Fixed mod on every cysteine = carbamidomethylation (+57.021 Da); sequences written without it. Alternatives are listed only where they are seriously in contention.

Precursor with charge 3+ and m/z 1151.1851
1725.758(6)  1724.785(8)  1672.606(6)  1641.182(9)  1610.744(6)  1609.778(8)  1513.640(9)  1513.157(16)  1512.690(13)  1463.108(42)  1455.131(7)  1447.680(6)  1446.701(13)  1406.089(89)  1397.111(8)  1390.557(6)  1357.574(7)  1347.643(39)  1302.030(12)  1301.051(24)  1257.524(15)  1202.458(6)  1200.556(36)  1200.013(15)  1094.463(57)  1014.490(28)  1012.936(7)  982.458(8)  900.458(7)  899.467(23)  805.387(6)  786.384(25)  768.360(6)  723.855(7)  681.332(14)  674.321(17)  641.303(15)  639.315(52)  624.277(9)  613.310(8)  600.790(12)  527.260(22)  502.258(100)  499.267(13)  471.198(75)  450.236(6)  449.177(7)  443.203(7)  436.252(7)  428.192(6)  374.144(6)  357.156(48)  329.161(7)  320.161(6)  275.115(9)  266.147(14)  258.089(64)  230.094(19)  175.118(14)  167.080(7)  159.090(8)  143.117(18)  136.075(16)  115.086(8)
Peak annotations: {"y1 +R": 175.118, "y4 +PTE": 502.258, "y5 +H": 639.315, "y5^2": 320.161, "y6 +F": 786.384, "y7 +L": 899.467, "y7^2": 450.236, "y8 +D": 1014.490, "y9^2 +W": 600.790, "y10 +F": 1347.643, "y10^2": 674.321, "y11 +V": 1446.701, "y11^2": 723.855, "y12 +Y": 1609.778, "y12^2": 805.387, "y13 +D": 1724.785, "y19^2": 1200.013, "y20^2 +D": 1257.524, "y21^2 +S": 1301.051, "y22^2 +I": 1357.574, "b4": 428.192, "b5 +V": 527.260, "b6 +N": 641.303, "y23-18^2": 1397.111, "b6-17": 624.277, "a2": 143.117, "a5": 499.267, "a6": 613.310, "int PC-28": 230.094, "int PC": 258.089, "int PCV": 357.156, "int CVN": 374.144, "int FWD": 449.177, "int PCVN": 471.198, "int PCVNPI": 681.332, "imm(Y)": 136.075, "imm(W)": 159.090}
Leading candidate: GLPCVNPISDVCDNADDYVFWDLFHPTER
Match probability: 99%
Precursor mass error: +1.4 ppm
Share of listed intensity explained: 65%
Cleavages seen: 18 of 28
Protein: GDSL esterase/lipase (AXG93_1154s1020, A0A176WR89)
Protein positions: 307-335
Protein's organism: Marchantia polymorpha
Observed mass: 3450.533 Da
Residues the ladder does not order: G1-C4, V11-D16, P26-E28

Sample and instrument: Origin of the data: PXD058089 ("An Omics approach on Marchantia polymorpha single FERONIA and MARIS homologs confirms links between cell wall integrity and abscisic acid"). This one is from Marchantia polymorpha. Recorded for this sample: run type: fraction series; material: thallus with rhizoids; pooled conditions: Tak-1, Tak-2, Mpfer-1, Mpmri-1; extract: strong cation exchange fractionation; fraction: SCX fraction 8. Protein cleavage by trypsin. Spectra were acquired by HCD fragmentation; the instrument was Q Exactive Plus.